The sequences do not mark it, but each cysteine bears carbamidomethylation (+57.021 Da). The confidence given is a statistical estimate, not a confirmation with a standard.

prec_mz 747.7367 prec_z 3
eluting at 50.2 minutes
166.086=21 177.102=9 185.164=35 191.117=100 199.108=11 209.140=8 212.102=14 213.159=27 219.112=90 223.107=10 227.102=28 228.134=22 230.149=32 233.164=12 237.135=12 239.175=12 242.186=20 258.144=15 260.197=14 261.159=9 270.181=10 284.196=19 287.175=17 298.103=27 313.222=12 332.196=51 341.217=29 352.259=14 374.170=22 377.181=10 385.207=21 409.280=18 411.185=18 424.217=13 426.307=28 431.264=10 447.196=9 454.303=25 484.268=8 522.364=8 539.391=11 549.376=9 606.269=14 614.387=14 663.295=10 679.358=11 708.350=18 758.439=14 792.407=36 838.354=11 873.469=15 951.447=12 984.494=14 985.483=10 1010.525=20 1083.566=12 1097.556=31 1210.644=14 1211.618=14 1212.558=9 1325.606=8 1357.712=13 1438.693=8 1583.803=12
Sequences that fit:
* AFIVLNPEFLSHDQEQLIK, very strong, 99%
Molecular formula: C104H161N25O30; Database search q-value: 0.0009; Measured neutral mass: 2240.188 Da
Explained peaks:
a2: 191.117
b2: 219.112
y2-H2O: 242.186
y2: 260.197
b3: 332.196
internal PEF: 374.170
b4: 431.264
y11^2: 679.358
y6: 758.439
y13^2: 792.407
y7: 873.469
y8: 1010.525
y9: 1097.556
y10: 1210.644
y11: 1357.712
y13: 1583.803

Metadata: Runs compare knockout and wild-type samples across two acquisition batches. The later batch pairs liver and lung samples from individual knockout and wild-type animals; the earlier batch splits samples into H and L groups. Recorded for this sample: genotype: wild type. Enzymatic digestion was performed using trypsin. The technique used to fragment the peptides was HCD.